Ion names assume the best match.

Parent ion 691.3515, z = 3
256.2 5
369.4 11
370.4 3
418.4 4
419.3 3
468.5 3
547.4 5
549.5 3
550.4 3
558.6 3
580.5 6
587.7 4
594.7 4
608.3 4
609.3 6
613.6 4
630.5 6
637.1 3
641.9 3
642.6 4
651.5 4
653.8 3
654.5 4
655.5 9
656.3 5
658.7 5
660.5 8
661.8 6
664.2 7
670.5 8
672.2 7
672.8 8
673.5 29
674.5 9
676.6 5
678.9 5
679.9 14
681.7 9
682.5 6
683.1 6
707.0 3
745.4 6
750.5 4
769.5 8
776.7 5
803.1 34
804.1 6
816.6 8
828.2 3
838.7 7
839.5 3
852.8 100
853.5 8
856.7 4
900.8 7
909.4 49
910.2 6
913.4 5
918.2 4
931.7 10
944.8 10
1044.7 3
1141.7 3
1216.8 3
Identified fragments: 369.4: b4; 370.4: b4 iso1; 418.4: y4; 468.5: b5; 547.4: y5; 580.5: y11^2; 658.7: y13^2; 660.5: y6; 670.5: b7; 707.0: b15^2; 803.1: y16^2; 816.6: y8; 828.2: b17^2; 852.8: y17^2; 856.7: b9; 909.4: y18^2; 931.7: y9; 944.8: y19^2; 1044.7: y10; 1141.7: b12; 1216.8: y12
Sequence: [+42.0106]-AAAIVDSSVGDLDGVLEAAEK (prob. 99%)
Modifications: acetylation on the N-terminus
Elemental formula: C88H146N22O35
Intensity explained: 52%
Neutral mass: 2071.033 Da

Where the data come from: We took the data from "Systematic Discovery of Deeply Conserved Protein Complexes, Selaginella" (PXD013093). The sample originates from Selaginella moellendorffii. Recorded for this sample: run type: fraction series; material: green tissue; extract: native protein extract, size exclusion chromatography; fraction: SEC fraction 33. The proteins were cleaved with trypsin. Measurements were performed with Orbitrap Fusion Lumos as the instrument. Low-resolution MS/MS; allow 0.5 m/z on fragment masses.